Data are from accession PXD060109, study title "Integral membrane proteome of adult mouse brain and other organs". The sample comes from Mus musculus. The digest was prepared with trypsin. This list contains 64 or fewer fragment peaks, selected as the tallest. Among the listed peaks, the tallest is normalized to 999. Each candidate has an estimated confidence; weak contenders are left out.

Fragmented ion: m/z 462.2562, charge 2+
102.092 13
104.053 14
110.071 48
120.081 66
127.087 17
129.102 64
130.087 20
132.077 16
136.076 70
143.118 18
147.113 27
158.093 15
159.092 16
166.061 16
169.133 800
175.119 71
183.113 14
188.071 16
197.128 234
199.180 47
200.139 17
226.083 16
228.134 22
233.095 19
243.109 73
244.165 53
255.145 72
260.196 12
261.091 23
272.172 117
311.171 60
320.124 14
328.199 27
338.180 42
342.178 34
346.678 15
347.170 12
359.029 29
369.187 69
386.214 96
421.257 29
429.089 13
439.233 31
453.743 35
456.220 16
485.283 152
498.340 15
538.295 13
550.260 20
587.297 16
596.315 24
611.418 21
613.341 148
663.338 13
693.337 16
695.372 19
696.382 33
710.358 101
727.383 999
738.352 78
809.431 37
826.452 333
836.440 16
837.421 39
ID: LTNRTYR, probability 0.85
Formula: C39H66N14O12
Precursor error: -0.7 ppm
Observed mass: 922.498 Da
Marked peaks:
197.128	b2-H2O
485.283	b4
175.119	y1
136.076	immonium Y
311.171	b3-H2O
338.180	y2
453.743	precursor-NH3++
439.233	y3
346.678	y5-NH3++
158.093	y1-NH3